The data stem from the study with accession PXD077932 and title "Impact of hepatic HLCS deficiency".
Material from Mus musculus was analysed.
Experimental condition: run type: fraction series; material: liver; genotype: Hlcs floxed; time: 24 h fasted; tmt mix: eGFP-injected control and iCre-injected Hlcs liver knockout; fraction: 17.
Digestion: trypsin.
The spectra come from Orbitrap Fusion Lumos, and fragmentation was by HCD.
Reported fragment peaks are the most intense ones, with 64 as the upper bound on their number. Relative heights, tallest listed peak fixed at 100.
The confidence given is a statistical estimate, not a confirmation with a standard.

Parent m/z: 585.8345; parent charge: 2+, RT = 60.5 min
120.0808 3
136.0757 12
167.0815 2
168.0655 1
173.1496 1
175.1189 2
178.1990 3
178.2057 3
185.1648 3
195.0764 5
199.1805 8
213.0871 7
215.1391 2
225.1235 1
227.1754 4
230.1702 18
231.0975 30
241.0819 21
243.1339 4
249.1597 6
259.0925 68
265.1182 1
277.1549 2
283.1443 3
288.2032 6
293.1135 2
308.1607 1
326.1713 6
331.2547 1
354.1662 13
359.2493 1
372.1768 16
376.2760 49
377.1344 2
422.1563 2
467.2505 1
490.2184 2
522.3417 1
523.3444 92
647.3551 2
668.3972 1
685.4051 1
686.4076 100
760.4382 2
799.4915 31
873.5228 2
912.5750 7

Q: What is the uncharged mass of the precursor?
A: Take the m/z, subtract 1.00728, multiply what remains by 2, and you get 1169.654 Da.

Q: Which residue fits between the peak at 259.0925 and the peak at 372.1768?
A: Measured gap 113.0843 versus residue mass 113.0841: a match to leucine or isoleucine (L/I).

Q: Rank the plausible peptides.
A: EELLYFK(+229.16) [almost certain]

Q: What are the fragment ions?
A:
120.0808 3 imm(F)
136.0757 12 imm(Y)
167.0815 2 ?
168.0655 1 ?
173.1496 1 ?
175.1189 2 ?
178.1990 3 ?
178.2057 3 ?
185.1648 3 ?
195.0764 5 ?
199.1805 8 internal LL-CO
213.0871 7 ?
215.1391 2 internal EL-CO
225.1235 1 internal EL-H2O
227.1754 4 internal LL
230.1702 18 intact tag
231.0975 30 a2
241.0819 21 b2-H2O
243.1339 4 internal EL
249.1597 6 internal LY-CO
259.0925 68 b2
265.1182 1 ?
277.1549 2 internal LY
283.1443 3 ?
288.2032 6 ?
293.1135 2 ?
308.1607 1 ?
326.1713 6 ?
331.2547 1 ?
354.1662 13 b3-H2O
359.2493 1 y1-NH3
372.1768 16 b3
376.2760 49 y1
377.1344 2 ?
422.1563 2 ?
467.2505 1 b4-H2O
490.2184 2 ?
522.3417 1 ?
523.3444 92 y2
647.3551 2 ?
668.3972 1 y3-H2O
685.4051 1 ?
686.4076 100 y3
760.4382 2 ?
799.4915 31 y4
873.5228 2 ?
912.5750 7 y5

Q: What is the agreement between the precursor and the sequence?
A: Calc. m/z 585.8340, error +0.8 ppm.